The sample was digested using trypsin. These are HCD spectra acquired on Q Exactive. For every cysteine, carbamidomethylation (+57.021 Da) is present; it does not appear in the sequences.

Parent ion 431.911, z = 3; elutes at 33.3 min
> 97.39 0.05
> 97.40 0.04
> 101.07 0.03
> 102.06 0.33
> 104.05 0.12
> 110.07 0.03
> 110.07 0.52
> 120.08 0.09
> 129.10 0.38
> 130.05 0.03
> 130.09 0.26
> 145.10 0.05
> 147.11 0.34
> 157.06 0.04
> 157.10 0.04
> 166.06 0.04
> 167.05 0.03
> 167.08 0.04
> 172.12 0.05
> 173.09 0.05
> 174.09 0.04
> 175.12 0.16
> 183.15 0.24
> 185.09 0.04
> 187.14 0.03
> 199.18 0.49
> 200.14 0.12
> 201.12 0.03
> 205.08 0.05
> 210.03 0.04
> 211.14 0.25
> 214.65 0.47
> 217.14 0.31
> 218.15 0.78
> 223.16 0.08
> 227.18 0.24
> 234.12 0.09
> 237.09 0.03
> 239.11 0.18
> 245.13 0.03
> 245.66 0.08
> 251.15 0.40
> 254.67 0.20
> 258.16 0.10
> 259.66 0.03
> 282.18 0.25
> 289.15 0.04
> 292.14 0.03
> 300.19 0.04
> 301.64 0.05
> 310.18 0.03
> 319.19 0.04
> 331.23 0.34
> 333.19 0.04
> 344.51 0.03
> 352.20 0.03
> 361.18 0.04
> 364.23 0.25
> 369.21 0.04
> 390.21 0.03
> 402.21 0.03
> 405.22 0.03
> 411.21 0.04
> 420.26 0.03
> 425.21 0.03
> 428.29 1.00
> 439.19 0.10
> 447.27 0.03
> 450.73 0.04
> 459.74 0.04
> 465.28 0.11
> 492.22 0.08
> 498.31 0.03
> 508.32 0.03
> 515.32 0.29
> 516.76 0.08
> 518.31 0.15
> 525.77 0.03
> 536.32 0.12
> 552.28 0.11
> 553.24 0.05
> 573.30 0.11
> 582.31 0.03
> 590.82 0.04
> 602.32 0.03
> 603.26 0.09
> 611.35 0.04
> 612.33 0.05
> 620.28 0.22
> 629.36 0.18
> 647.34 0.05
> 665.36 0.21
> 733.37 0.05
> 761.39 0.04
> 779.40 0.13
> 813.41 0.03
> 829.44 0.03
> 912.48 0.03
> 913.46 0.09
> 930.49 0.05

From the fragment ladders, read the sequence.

Taking the precursor at m/z 431.911 with its charge of 3+, we get a neutral mass of 1292.711 Da.

Reading the y ions from the C-terminus, with water plus a proton (19.018) as the start:
y1 147.11: +128.09 = K
y2 218.15: +71.04 = A
y3 331.23: +113.08 = L/I
y4 428.29: +97.06 = P
y5 515.32: +87.03 = S
y6 629.36: +114.04 = N
y8 829.44: +200.08 = a gap that may be A + E (this step gives no order)
y9 930.49: +101.05 = T
MH+ - last y ion: 363.23 = a stretch of undetermined residues

b series, read from the N-terminus, beginning at a proton (1.007):
b2 227.18: +226.17 = a gap consistent with L/I + L/I
b3 364.23: +137.05 = H
b4 465.28: +101.05 = T
b5 536.32: +71.04 = A
b6 665.36: +129.04 = E
b7 779.40: +114.04 = N

The steps fix (226.17 Da)HTAENSPLAK, where a mass stands for residues that they leave open. Leu and Ile weigh the same, so both are written L.

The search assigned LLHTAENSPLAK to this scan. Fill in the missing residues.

The gap of 226.17 is LL, calculated 226.168.
Whole peptide: calculated 1292.709 Da, measured 1292.711.

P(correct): 99%
Peak annotations: 428.29 is y4, 218.15 is y2, 110.07 is imm H, 199.18 is a2, 214.65 is y4++, 251.15 is int LH, 129.10 is y1-H2O, 147.11 is y1, 331.23 is y3, 102.06 is imm E, 515.32 is y5, 130.09 is y1-NH3, 282.18 is int PLA, 211.14 is int PL, 364.23 is b3, 183.15 is int PL-CO, 227.18 is b2, 665.36 is b6, 629.36 is y6, 239.11 is int HT, 518.31 is b5-H2O, 779.40 is b7, 200.14 is y2-H2O, 536.32 is b5, 465.28 is b4, 439.19 is int HTAE, 258.16 is y5++, 913.46 is y9-NH3, 223.16 is int LH-CO, 145.10 is int TA-CO, 612.33 is y6-NH3, 930.49 is y9, 173.09 is int TA, 647.34 is b6-H2O, 761.39 is b7-H2O, 157.10 is int SP-CO, 611.35 is y6-H2O, 369.21 is int SPLA, 167.08 is int SP-H2O, 333.19 is b6++, 185.09 is int SP, 590.82 is y11++, 390.21 is b7++, 525.77 is y10-NH3++, 447.27 is b4-H2O, 425.21 is b8-NH3++, 259.66 is b5-H2O++, 352.20 is int LHT, 829.44 is y8, 508.32 is a5, 912.48 is y9-H2O, 201.12 is y2-NH3, 582.31 is y11-NH3++